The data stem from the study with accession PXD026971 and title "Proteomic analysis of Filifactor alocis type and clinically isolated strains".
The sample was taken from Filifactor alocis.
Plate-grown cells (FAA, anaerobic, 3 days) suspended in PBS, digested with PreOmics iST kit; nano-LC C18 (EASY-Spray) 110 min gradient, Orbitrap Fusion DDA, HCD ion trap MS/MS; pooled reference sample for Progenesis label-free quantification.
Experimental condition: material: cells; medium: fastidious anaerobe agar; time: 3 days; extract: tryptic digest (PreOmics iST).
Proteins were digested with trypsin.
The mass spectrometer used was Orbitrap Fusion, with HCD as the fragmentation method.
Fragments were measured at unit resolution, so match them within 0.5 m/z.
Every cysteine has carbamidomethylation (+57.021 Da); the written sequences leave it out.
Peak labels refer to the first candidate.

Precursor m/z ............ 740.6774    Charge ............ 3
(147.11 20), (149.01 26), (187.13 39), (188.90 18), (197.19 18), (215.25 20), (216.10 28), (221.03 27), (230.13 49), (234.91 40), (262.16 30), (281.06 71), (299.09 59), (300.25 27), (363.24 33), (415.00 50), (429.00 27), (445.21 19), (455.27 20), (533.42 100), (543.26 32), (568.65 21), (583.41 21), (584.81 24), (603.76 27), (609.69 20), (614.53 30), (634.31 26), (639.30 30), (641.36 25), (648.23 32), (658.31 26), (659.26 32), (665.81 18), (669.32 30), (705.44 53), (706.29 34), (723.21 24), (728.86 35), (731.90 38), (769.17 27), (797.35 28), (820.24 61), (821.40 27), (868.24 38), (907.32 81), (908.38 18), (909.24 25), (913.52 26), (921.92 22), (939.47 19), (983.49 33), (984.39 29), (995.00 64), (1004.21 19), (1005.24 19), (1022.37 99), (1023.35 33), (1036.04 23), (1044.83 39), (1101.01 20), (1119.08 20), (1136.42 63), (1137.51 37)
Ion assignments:
* 147.11 = y1
* 262.16 = y2
* 363.24 = y3
* 533.42 = y5
* 648.23 = y6
* 705.44 = y7
* 820.24 = y8
* 907.32 = y9
* 1022.37 = y10
* 1136.42 = y11
* 568.65 = y11²⁺
* 939.47 = y18²⁺
* 669.32 = y19³⁺
* 215.25 = b2
* 797.35 = b7
* 868.24 = b8
* 983.49 = b9
* 543.26 = b10²⁺
* 197.19 = b2-H2O
* 187.13 = a2
* 821.40 = y8 M+1
* 908.38 = y9 M+1
* 1023.35 = y10 M+1
* 1137.51 = y11 M+1
Candidates:
  LTKPVEEADTNDSDGDGLTDK [99%]
PTMs: none; Elemental formula: C90H146N24O41; Error: +1.2 ppm; Share of listed intensity explained: 45%; Bond coverage: 15 of 20; Source protein: SLH domain-containing protein (HMPREF0389_01532, D6GTU3); Species: Filifactor alocis